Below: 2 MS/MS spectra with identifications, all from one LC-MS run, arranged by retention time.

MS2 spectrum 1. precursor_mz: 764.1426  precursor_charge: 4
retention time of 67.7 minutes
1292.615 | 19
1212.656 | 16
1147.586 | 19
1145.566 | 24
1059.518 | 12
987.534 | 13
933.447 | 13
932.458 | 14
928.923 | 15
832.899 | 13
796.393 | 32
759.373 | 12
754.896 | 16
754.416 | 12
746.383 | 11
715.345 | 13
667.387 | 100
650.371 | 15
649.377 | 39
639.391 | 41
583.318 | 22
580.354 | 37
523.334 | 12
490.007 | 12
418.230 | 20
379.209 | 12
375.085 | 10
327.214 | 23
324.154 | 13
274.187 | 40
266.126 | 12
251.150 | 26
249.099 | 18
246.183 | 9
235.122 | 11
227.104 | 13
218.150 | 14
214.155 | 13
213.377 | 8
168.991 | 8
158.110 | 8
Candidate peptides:
- RGLPVGSPPESIISPHHTSEDSELIAEAK [90%]
Precursor mass error: -1.7 ppm; Backbone bonds with an ion: 10 of 28
Fragment matches: 218.15 (y2); 227.10 (int. PE); 324.15 (int. PPE); 327.21 (b3); 418.23 (y4); 523.33 (b5); 580.35 (b6); 639.39 (a7); 649.38 (b7-H2O); 650.37 (b7-NH3); 667.39 (b7); 715.35 (y13(2+)); 796.39 (y22(3+)); 932.46 (y17(2+)); 1145.57 (y21(2+)); 1292.62 (y12)

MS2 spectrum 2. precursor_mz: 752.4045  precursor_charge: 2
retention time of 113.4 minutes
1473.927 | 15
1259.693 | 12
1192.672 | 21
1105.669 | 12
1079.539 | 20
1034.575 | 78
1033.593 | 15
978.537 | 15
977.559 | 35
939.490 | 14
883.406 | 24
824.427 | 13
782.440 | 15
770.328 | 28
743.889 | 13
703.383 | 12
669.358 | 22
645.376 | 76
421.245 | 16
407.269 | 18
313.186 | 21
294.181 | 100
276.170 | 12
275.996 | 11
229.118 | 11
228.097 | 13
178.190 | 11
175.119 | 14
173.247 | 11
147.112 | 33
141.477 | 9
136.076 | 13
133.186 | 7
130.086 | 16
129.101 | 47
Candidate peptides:
- [Acetyl]-GDPSKQDILTIFK [99%]
Precursor mass error: -2.4 ppm; Backbone bonds with an ion: 9 of 12
Fragment matches: 129.10 (y1-H2O); 130.09 (y1-NH3); 147.11 (y1); 229.12 (int. DI); 276.17 (y2-H2O); 294.18 (y2); 313.19 (int. PSK); 407.27 (y3); 645.38 (y11(2+)); 669.36 (int. PSKQDI); 743.89 (p-NH3(2+)); 770.33 (b7); 883.41 (b8); 977.56 (y8); 1079.54 (b10-H2O); 1105.67 (y9); 1192.67 (y10)

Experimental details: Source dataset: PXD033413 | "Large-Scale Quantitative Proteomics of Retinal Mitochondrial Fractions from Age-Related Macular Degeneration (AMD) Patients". Sample: Homo sapiens. RPE pellets freeze/thawed, differential centrifugation to organelle-enriched fraction; surfactant cocktail extraction, precipitation, on-pellet tryptic digestion; nano-LC (65 cm C18, 180 min) Orbitrap Fusion Lumos DDA, HCD, 240k MS1 (IonStar label-free). Experimental condition: material: retinal pigment epithelium, organelle-enriched fraction; clinical group: no AMD (Minnesota Grading System stage 1). Protease for the digest: trypsin. What were the spectra measured on? Orbitrap Fusion Lumos.